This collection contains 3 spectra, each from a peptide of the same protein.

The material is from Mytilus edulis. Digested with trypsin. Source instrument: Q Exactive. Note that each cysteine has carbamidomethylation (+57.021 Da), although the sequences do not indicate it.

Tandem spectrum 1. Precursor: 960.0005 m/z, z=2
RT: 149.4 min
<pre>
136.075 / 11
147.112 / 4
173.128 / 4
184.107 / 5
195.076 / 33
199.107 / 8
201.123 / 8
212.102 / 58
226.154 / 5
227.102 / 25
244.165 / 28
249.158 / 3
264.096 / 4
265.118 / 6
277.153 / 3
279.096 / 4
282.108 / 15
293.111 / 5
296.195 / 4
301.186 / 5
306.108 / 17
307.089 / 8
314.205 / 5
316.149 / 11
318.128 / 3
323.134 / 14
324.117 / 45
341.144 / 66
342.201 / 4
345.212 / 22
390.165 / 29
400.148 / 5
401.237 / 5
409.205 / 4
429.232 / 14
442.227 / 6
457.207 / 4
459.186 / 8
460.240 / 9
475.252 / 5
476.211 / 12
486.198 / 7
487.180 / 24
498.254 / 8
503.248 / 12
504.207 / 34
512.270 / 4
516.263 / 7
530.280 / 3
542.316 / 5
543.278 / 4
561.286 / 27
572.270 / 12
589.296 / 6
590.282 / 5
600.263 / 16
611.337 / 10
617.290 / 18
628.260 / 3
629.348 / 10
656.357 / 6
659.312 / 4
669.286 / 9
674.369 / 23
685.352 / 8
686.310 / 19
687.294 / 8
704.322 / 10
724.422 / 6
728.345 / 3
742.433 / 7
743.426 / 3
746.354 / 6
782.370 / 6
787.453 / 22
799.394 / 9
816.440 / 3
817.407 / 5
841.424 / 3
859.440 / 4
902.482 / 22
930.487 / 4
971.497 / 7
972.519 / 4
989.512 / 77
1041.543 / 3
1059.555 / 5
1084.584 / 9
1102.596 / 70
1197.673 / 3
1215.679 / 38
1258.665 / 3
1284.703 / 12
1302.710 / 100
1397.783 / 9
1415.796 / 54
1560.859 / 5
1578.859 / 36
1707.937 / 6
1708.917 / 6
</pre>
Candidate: NPEYLSLLSDILTDTPK
How sure: confident
Alternatives: none in contention
Interpreted peaks: y12 at 1302.710, y9 at 989.512, y10 at 1102.596, b3 at 341.144, b2 at 212.102, y13 at 1415.796, b3-NH3 at 324.117, y11 at 1215.679, y14 at 1578.859, b4 at 504.207, b2-NH3 at 195.076, internal PEY at 390.165, y2 at 244.165, y5 at 561.286, internal PE at 227.102, b4-NH3 at 487.180, y6 at 674.369, y3 at 345.212, y8 at 902.482, y7 at 787.453, b6-H2O at 686.310, b5 at 617.290, b5-NH3 at 600.263, b3-H2O at 323.134, internal LLSD at 429.232, y12-H2O at 1284.703, a4 at 476.211, internal PEYL at 503.248, internal LSD at 316.149, imm. Y at 136.075, b6 at 704.322, b7-H2O at 799.394, y13-H2O at 1397.783, y10-H2O at 1084.584, y4 at 460.240, internal LS at 201.123, internal TP at 199.107, b6-NH3 at 687.294, y9-H2O at 971.497, b4-H2O at 486.198, a5 at 589.296, y4-H2O at 442.227, internal EY-CO at 265.118, y6-H2O at 656.357, internal LSL at 314.205, y14-H2O at 1560.859, internal SLLS at 401.237, y2-H2O at 226.154, b7 at 817.407, internal PEYLS at 590.282, internal EY at 293.111, a2 at 184.107, y1 at 147.112, y5-H2O at 543.278, b8 at 930.487, internal LSL-H2O at 296.195, internal LS-CO at 173.128, internal DIL at 342.201, internal YL-CO at 249.158, y11-H2O at 1197.673, internal TDT at 318.128, internal YL at 277.153

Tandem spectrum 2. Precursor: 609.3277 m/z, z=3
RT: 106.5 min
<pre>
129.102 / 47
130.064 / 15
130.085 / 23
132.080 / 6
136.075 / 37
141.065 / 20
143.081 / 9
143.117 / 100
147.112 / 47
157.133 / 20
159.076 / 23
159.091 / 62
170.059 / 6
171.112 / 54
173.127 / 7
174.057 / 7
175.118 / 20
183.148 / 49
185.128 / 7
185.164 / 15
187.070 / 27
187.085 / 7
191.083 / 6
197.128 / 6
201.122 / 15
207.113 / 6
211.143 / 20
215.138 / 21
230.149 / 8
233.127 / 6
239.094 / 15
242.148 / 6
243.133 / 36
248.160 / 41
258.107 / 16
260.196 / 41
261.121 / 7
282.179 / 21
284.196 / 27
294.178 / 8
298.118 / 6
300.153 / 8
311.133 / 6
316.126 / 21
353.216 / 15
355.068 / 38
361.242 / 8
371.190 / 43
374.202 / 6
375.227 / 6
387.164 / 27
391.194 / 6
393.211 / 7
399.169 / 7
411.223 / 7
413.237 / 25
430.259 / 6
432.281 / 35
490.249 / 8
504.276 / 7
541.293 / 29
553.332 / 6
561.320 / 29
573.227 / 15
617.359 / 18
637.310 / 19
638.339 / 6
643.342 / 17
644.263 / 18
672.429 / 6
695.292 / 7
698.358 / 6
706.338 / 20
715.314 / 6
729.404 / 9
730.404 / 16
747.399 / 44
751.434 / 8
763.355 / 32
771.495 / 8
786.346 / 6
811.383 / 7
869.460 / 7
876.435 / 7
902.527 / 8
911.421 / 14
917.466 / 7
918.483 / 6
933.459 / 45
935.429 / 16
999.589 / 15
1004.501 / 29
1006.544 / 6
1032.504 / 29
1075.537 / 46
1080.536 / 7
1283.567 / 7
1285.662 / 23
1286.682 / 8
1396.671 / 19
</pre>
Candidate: AVLEQPIAAGEWEAITK
How sure: confident
Alternatives: none in contention
Interpreted peaks: a2 at 143.117, imm. W at 159.091, b2 at 171.112, internal PI-CO at 183.148, y1 at 147.112, y1-H2O at 129.102, y10 at 1075.537, y8 at 933.459, y6 at 747.399, internal LEQ at 371.190, y2 at 248.160, internal LE at 243.133, y4 at 432.281, y9 at 1004.501, b5 at 541.293, y5 at 561.320, b3 at 284.196, internal WEA at 387.164, internal GE at 187.070, b4 at 413.237, internal GE-CO at 159.076, y12 at 1285.662, y1-NH3 at 130.085, internal PIA at 282.179, internal IT at 215.138, internal EW at 316.126, internal PI at 211.143, internal IA-CO at 157.133, y12 2+ at 643.342, internal EQ at 258.107, internal PIAA at 353.216, internal AA at 143.081, y2-H2O at 230.149, b7 at 751.434, y3 at 361.242, y16-NH3 2+ at 869.460, y7 at 876.435, internal IA at 185.128, y6 2+ at 374.202, internal EW-H2O at 298.118, b6 at 638.339, y13-H2O 2+ at 698.358, internal IT-H2O at 197.128

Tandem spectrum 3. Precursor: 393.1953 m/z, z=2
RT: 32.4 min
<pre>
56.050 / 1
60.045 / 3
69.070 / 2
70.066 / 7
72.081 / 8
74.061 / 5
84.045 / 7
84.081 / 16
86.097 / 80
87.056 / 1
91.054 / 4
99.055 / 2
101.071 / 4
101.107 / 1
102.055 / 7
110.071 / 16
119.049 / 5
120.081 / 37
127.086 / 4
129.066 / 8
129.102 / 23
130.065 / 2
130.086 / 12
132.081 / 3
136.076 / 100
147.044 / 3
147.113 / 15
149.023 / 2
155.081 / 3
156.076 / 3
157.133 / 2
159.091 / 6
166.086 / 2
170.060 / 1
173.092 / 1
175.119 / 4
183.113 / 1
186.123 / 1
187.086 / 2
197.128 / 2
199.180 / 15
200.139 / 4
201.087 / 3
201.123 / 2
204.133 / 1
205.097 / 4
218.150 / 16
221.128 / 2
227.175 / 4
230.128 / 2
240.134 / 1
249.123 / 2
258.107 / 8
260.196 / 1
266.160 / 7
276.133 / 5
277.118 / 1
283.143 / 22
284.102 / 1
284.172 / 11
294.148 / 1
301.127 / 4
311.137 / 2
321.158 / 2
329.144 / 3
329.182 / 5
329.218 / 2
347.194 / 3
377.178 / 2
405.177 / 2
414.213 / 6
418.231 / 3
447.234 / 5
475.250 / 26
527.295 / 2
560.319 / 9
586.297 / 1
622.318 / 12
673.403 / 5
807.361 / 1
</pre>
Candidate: YFGAEAK
How sure: confident
Alternatives: none in contention
Interpreted peaks: imm. Y at 136.076, imm. F at 120.081, y5 at 475.250, y1-H2O at 129.102, a2 at 283.143, imm. K-NH3 at 84.081, y2 at 218.150, y1 at 147.113, y1-NH3 at 130.086, y6 at 622.318, internal GA at 129.066, internal GAE at 258.107, imm. E-H2O at 84.045, imm. E at 102.055, y3-H2O at 329.182, internal FGA at 276.133, internal GA-CO at 101.071, internal FG at 205.097, y2-H2O at 200.139, internal AE at 201.087, y4 at 418.231, y3 at 347.194, internal GAEA at 329.144, internal FGAE at 405.177, y2-NH3 at 201.123, b2 at 311.137, imm. K at 101.107, internal AE-CO at 173.092

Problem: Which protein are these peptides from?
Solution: MMEL1 (MEDL_17309, A0A8S3R7I6).

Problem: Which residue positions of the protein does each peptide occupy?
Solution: AVLEQPIAAGEWEAITK (157-173), NPEYLSLLSDILTDTPK (372-388), YFGAEAK (455-461).

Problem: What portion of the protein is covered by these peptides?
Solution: Of the 776 residues in the protein, the peptides cover 41, or 5%.